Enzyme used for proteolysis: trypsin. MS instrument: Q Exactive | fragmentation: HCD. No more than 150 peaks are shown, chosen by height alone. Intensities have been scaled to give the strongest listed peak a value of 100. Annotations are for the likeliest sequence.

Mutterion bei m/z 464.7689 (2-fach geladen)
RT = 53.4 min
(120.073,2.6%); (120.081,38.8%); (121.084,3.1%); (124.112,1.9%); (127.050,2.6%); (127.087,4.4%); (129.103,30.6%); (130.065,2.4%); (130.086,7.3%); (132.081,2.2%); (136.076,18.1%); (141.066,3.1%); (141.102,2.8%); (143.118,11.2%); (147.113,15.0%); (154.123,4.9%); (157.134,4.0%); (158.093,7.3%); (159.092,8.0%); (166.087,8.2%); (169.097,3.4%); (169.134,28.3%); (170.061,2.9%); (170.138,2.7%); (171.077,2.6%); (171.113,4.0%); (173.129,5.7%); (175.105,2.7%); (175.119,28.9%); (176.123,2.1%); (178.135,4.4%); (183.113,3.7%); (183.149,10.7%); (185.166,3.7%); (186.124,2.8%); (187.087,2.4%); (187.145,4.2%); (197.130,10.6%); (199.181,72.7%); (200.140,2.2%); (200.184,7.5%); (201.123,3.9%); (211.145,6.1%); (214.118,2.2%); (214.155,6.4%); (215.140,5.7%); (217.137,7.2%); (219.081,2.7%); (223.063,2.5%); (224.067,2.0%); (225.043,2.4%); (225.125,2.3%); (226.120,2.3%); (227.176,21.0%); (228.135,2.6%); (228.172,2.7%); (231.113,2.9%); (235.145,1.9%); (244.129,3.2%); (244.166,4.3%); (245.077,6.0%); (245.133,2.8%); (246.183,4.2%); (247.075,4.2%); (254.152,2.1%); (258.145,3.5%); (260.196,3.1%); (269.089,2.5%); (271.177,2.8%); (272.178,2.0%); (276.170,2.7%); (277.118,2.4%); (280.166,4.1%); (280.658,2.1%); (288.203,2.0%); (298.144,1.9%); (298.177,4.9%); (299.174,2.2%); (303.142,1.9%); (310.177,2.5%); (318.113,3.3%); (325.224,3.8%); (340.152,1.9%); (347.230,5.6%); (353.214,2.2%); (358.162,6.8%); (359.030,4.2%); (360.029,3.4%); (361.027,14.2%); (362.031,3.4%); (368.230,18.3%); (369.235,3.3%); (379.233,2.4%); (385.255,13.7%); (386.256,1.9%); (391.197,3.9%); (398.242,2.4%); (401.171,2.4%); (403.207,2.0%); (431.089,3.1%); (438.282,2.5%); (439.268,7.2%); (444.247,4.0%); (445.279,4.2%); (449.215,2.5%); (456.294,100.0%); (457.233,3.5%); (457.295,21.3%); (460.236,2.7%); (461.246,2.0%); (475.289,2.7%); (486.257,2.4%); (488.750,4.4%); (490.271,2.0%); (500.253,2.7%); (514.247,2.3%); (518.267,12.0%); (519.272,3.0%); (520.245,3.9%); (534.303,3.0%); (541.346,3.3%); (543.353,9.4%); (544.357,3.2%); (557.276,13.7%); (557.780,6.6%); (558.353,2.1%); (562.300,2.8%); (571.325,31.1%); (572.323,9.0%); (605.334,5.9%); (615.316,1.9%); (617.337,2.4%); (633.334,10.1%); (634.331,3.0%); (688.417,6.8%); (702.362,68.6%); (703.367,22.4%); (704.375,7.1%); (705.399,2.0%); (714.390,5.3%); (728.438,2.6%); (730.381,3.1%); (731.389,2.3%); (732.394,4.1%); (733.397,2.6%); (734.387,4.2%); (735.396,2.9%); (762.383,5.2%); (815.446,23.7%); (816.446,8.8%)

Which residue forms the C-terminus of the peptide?
That is arginine (R).

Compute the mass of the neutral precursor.
927.523 Da, found by subtracting 1.00728 from the m/z and multiplying the difference by 2.

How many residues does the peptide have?
A total of 8 residues.

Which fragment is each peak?
ion	m/z
y(1)	175.119
y(2)	288.203
y(3)	385.255
y(4)	456.294
y(5)	571.325
y(6)	702.362
y(7)	815.446
b(2)	227.176
y(1)-NH3	158.093
y(2)-NH3	271.177
y(3)-NH3	368.230
y(4)-H2O	438.282
y(4)-NH3	439.268
a(2)	199.181
int. AP-CO	141.102
int. AP	169.097
int. PI-CO	183.149
int. PI	211.145
int. LM-CO	217.137
int. MD-CO	219.081
int. LM	245.133
int. MD	247.075
int. MDA	318.113
y(1) iso1	176.123
a(2) iso1	200.184
y(3)-NH3 iso1	369.235
y(3) iso1	386.256
y(4) iso1	457.295
y(5) iso1	572.323
y(6) iso1	703.367
y(6) iso2	704.375
y(7) iso1	816.446

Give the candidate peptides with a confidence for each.
ILMDAPIR, probability 0.99

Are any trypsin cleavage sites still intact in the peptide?
No.

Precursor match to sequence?
Calculated m/z: 464.7679; error: +2.2 ppm.

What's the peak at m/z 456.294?
The ion at m/z 456.294 is y(4), corresponding to the last 4 residues (APIR), charge 1+.